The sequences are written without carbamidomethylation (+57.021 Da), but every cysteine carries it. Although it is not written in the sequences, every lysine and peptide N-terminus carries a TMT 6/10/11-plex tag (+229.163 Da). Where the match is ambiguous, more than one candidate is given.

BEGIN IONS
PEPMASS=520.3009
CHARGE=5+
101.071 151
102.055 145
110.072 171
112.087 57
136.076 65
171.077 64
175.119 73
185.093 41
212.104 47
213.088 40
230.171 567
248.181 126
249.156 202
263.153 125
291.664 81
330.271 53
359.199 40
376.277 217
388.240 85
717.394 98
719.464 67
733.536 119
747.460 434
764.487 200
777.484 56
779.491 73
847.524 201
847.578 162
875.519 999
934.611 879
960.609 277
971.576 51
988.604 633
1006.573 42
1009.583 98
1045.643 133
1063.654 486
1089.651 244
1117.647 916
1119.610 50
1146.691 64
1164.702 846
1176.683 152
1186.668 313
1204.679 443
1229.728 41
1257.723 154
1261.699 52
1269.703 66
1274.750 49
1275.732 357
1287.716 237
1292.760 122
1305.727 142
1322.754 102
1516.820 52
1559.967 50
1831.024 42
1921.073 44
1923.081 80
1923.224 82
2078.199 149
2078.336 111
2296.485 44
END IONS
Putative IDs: {"CKQLESTQTESNKK": "99%"}
Modifications: only the fixed ones
Molecular formula: C99[13C]16H197N25[15N]4O35S
Theoretical neutral mass: 2596.4666 Da
Matched intensity: 77%
Bonds covered: 12 of 13
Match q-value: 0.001
Protein match: Kinesin-1 heavy chain (KIF5B, P33176)
Species: Homo sapiens
Order not fixed by the main ion series: C1-K2
Interpreted peaks: y1 (376.277), y2 (733.536), y3 (847.578), y4 (934.611), y5 (1063.654), y6 (1164.702), y7 (1292.760), b2 (747.460), b3 (875.519), b4 (988.604), b5 (1117.647), b6 (1204.679), b7 (1305.727), b8^2 (717.394), y5-H2O (1045.643), y6-H2O (1146.691), y7-H2O (1274.750), y7-NH3 (1275.732), b4-NH3 (971.576), b6-H2O (1186.668), b7-H2O (1287.716), b9-H2O (1516.820), a2 (719.464), a3 (847.524), a4 (960.609), a5 (1089.651), a6 (1176.683), Imm-Q (101.071), Imm-E (102.055), whole tag (230.171)

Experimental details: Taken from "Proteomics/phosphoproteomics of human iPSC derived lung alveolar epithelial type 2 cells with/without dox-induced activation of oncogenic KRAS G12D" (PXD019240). Material from Homo sapiens was analysed. Sample conditions: strain: iPSC line with NKX2-1 GFP and SFTPC tdTomato reporters; material: iPSC-derived alveolar epithelial type 2 cells; genotype: doxycycline-inducible KRAS G12D in AAVS1; extract: whole proteome; tmt mix: doxycycline vs vehicle. Proteolysis was carried out with trypsin. The experiment used Q Exactive HF-X as its mass spectrometer. Fragment m/z values are singly charged equivalents where a charge could be assigned, and as recorded otherwise.